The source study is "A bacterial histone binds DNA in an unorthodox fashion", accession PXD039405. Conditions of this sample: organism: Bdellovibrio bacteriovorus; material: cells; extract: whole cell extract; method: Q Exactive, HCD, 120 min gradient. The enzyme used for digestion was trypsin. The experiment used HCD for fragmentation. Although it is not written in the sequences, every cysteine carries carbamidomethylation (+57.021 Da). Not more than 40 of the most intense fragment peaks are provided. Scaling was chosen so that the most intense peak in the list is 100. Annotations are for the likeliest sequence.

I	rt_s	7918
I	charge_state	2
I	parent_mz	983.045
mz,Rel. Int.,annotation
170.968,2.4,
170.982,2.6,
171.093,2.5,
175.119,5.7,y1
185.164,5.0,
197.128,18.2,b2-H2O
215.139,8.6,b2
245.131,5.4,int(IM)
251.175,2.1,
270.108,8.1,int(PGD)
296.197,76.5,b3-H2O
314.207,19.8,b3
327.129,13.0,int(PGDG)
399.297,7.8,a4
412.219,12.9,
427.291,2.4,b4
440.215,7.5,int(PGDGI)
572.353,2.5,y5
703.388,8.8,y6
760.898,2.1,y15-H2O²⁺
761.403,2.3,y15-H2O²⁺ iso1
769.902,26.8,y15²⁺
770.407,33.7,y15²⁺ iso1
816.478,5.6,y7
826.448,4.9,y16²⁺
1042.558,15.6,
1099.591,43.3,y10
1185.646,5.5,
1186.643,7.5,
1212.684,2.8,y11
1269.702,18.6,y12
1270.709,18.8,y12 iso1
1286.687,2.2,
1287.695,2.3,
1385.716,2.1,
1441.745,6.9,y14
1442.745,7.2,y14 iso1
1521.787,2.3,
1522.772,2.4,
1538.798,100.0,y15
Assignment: LTVIPGDGIGPEIMAQVVR
Reliability: 99%
Next best: none
Calculated mass: 1964.0765 Da
Bonds covered: 11 of 18
From protein: 3-isopropylmalate dehydrogenase (leuB, Q6MNJ0)
Residues: 4-22
Taxon: Bdellovibrio bacteriovorus